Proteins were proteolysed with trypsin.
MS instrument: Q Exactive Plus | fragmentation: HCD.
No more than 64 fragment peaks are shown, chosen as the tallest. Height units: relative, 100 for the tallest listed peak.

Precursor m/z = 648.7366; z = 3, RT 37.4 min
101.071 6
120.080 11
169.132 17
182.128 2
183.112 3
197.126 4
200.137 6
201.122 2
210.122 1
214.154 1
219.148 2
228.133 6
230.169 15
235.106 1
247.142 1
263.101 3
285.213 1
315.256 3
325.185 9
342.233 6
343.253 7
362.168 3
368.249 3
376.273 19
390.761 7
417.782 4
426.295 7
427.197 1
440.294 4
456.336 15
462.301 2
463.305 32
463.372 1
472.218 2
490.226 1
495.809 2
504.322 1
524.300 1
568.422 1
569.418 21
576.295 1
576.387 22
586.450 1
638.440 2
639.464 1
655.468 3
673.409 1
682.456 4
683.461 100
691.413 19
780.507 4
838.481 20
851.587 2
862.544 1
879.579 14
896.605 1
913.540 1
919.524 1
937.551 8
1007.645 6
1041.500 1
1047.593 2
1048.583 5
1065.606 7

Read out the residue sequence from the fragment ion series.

The precursor ion (m/z 648.7366, charge 3+) has a neutral mass of 1943.188 Da.

y series, read from the C-terminus, starting from water plus a proton (19.018):
y1 376.273: +357.255 = K(+229.16)
y2 463.305: +87.032 = S
y3 576.387: +113.082 = L/I
y4 691.413: +115.026 = D
y5 838.481: +147.068 = F
y6 937.551: +99.070 = V
y7 1065.606: +128.055 = Q
Whole peptide (MH+) minus the last y ion: 878.59 = a gap that this step does not resolve

Beginning at a proton (1.007), read the b ions from the N-terminus:
b1 343.253: +342.246 = L/I with the terminal +229.16
b2 456.336: +113.083 = L/I
b3 569.418: +113.082 = L/I
b4 683.461: +114.043 = N
b5 780.507: +97.046 = P
b6 879.579: +99.072 = V
b7 1007.645: +128.066 = Q

Matched peptide: [TMT6plex]-ILLNPVQVFDLSK[TMT6plex]. Calculated mass: 1943.186 Da. Note that the steps do not separate L from I.

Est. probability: 0.99
Ions assigned:
ion	m/z
b4	683.461
y2	463.305
y3	576.387
b3	569.418
y5	838.481
y4	691.413
y1	376.273
int(PV-CO)	169.132
b2	456.336
whole tag	230.169
b6	879.579
immonium F	120.080
int(LNP)	325.185
y6	937.551
y7	1065.606
b1	343.253
int(LN-CO)	200.137
immonium Q	101.071
b7	1007.645
int(LN)	228.133
y7-NH3	1048.583
b5	780.507
int(PV)	197.126
a1	315.256
int(FD)	263.101
a4	655.468
int(LS-H2O)	183.112
int(VFD)	362.168
y7-H2O	1047.593
int(VF-CO)	219.148
a6	851.587
int(LS)	201.122
y7-H2O^2	524.300
int(FD-CO)	235.106
int(VF)	247.142
int(QVFD)	490.226
y4-H2O	673.409